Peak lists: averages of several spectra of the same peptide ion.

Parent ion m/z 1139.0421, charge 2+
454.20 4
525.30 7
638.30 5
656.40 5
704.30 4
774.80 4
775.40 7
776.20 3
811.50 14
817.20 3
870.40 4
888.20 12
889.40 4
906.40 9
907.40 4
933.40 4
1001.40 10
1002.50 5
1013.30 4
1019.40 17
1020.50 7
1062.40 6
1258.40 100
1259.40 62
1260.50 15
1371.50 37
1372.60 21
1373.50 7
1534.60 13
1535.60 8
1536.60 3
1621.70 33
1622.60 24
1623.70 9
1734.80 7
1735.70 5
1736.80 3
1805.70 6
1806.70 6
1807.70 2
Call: EGADVAISYLPVEEEDAQDVK
Confidence: 0.90
Other candidates: none close
Molecular formula: C98H153N23O39 | Theoretical neutral mass: 2276.0696 Da | From protein: Uncharacterized oxidoreductase YghA (yghA, P0AG84) | Organism: Escherichia coli | Order not fixed by the main ion series: E1-V5, P11-V12, E14-K21
Labelled peaks: b5-H2O at 454.20, b6-H2O at 525.30, b7-H2O at 638.30, b7 at 656.40, y14++ at 811.50, b9-H2O at 888.20, b9 at 906.40, b9 isotope at 907.40, y8 at 933.40, b10-H2O at 1001.40, b10-H2O isotope at 1002.50, b10 at 1019.40, b10 isotope at 1020.50, y9 at 1062.40, y11 at 1258.40, y11 isotope at 1259.40, y12 at 1371.50, y12 isotope at 1372.60, y13 at 1534.60, y13 isotope at 1535.60, y14 at 1621.70, y14 isotope at 1622.60, y15 at 1734.80, y15 isotope at 1735.70, y16 at 1805.70, y16 isotope at 1806.70

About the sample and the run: The sample is from Escherichia coli. Fragmentation | CID. Expect fragment mass errors of up to 0.5 m/z.